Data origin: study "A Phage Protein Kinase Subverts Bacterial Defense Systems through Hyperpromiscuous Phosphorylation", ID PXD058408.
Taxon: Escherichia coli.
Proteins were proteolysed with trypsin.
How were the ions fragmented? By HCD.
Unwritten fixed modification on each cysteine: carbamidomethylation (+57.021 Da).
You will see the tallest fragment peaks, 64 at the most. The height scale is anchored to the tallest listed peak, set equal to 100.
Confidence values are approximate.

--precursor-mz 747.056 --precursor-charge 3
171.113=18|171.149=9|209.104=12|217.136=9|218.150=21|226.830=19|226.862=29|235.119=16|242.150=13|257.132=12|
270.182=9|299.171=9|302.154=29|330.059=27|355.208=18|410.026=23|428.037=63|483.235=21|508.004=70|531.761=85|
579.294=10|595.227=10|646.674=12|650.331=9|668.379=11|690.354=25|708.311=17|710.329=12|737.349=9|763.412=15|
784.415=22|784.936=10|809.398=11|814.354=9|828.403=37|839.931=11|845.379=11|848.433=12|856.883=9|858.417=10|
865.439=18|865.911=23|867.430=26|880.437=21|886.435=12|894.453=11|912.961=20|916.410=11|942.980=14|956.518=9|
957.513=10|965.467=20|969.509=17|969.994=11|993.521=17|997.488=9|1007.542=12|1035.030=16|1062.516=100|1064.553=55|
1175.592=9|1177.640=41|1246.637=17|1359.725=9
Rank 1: GIMLEQHAIAIPHCEAIHAK, almost certain
PTMs: only the fixed ones
Chemical formula: C98H159N29O27S2
Share of listed intensity explained: 59%
Bonds covered: 16 of 19
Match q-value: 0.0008
Cleavage: one end was not made by the enzyme
Residues whose order the peaks leave open: G1-I2, E15-A16, A19-K20
Explained peaks:
mz,ion
1062.516,y9
531.761,y9 2+
1064.553,b10
1177.640,b11
828.403,y7
302.154,b3
690.354,y18 3+
784.415,y14 2+
880.437,b8
483.235,y8 2+
218.150,y2
912.961,y16 2+
965.467,y8
355.208,y3
171.113,b2
708.311,int PHCEAI
969.509,y17 2+
1246.637,y11
993.521,b9
235.119,int PH
1035.030,y18 2+
942.980,b17 2+
209.104,int HA
848.433,y15 2+
886.435,b16 2+
646.674,y17 3+
809.398,b7
839.931,y15-NH3 2+
668.379,y6
579.294,y10-H2O 2+
595.227,int PHCEA
1175.592,y10
1359.725,y12